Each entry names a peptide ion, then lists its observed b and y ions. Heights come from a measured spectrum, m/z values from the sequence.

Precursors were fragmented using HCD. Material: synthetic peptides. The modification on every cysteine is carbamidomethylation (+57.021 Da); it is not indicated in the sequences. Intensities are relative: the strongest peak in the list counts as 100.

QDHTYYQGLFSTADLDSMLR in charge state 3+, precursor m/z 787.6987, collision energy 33
175.119;28 (y1),
244.093;4 (b2),
288.203;8 (y2),
381.152;5 (b3),
404.667;3 (b6 2+),
419.243;7 (y3),
468.696;6 (b7 2+),
482.199;11 (b4),
497.207;21 (b8 2+),
506.276;71 (y4),
553.749;5 (b9 2+),
621.302;45 (y5),
645.263;20 (b5),
734.387;65 (y6),
808.326;21 (b6),
849.413;100 (y7),
920.451;84 (y8),
936.385;16 (b7),
993.406;85 (b8),
1021.498;58 (y9),
1106.490;52 (b9),
1108.530;97 (y10),
1253.559;6 (b10),
1255.599;56 (y11),
1340.591;3 (b11),
1425.704;5 (y13)

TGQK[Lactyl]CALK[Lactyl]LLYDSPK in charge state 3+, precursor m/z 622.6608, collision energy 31
147.113;100 (y1),
244.166;14 (y2),
287.135;3 (b3),
305.148;4 (y5 2+),
331.198;8 (y3),
446.225;6 (y4),
487.251;6 (b4),
518.290;2 (y8 2+),
609.288;28 (y5),
722.372;23 (y6),
835.456;17 (y7),
1035.572;4 (y8),
1148.656;2 (y9),
1219.693;1 (y10)

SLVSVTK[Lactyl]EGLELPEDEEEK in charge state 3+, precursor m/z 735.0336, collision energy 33
147.113;6 (y1),
201.123;24 (b2),
276.155;4 (y2),
300.192;6 (b3),
387.224;3 (b4),
405.198;3 (y3),
438.185;28 (y7 2+),
486.292;1 (b5),
494.727;1 (y8 2+),
534.241;7 (y4),
587.340;3 (b6),
649.268;12 (y5),
778.310;11 (y6),
875.363;100 (y7),
973.520;5 (b9),
988.447;18 (y8),
1086.604;2 (b10),
1117.490;12 (y9),
1215.647;2 (b11),
1230.574;2 (y10),
1287.595;7 (y11),
1416.638;5 (y12),
1616.754;1 (y13)

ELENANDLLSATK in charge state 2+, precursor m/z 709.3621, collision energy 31
147.113;25 (y1),
243.134;54 (b2),
248.160;40 (y2),
316.703;1 (y6 2+),
319.198;31 (y3),
372.177;11 (b3),
406.230;100 (y4),
431.237;1 (y8 2+),
486.219;3 (b4),
519.314;55 (y5),
523.777;1 (y10 2+),
557.257;8 (b5),
588.299;4 (y11 2+),
632.398;34 (y6),
644.841;1 (y12 2+),
671.299;1 (b6),
747.425;35 (y7),
861.468;71 (y8),
899.411;1 (b8),
932.505;61 (y9),
1012.495;6 (b9),
1046.548;69 (y10),
1099.527;1 (b10),
1175.590;36 (y11)

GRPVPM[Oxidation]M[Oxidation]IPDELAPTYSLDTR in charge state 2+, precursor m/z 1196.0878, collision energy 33
175.119;24 (y1),
214.130;6 (b2),
276.167;100 (y2),
410.251;7 (b4),
952.473;9 (y8),
1265.637;21 (y11),
1477.717;12 (y13)

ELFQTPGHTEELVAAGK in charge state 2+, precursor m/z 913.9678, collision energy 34
147.113;41 (y1),
204.134;44 (y2),
243.134;47 (b2),
275.171;64 (y3),
346.208;40 (y4),
445.277;7 (y5),
518.261;8 (b4),
604.817;35 (y12 2+),
687.404;8 (y7),
816.446;8 (y8),
910.442;12 (b8),
917.494;13 (y9),
1140.532;6 (b10),
1208.627;100 (y12),
1269.575;10 (b11),
1309.675;23 (y13),
1382.659;18 (b12),
1481.727;16 (b13)

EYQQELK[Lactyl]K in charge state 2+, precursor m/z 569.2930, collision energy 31
147.113;100 (y1),
293.113;19 (b2),
295.181;1 (y4 2+),
347.229;70 (y2),
423.240;4 (y6 2+),
460.313;50 (y3),
504.772;5 (y7 2+),
549.230;3 (b4),
589.356;49 (y4),
678.273;2 (b5),
717.414;67 (y5),
791.357;3 (b6),
845.473;35 (y6),
991.473;2 (b7),
1008.536;6 (y7)

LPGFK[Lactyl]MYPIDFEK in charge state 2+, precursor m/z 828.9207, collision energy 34
147.113;28 (y1),
211.144;17 (b2),
268.166;13 (b3),
276.155;16 (y2),
415.234;8 (b4),
423.224;35 (y3),
503.757;2 (b8 2+),
538.251;37 (y4),
615.350;9 (b5),
621.807;2 (y9 2+),
651.335;4 (y5),
746.391;10 (b6),
748.388;100 (y6),
772.379;37 (y12 2+),
909.454;19 (b7),
911.451;52 (y7),
1006.507;5 (b8),
1042.491;40 (y8),
1119.591;1 (b9),
1234.618;7 (b10),
1242.608;20 (y9),
1381.686;1 (b11),
1446.697;22 (y11),
1543.750;3 (y12)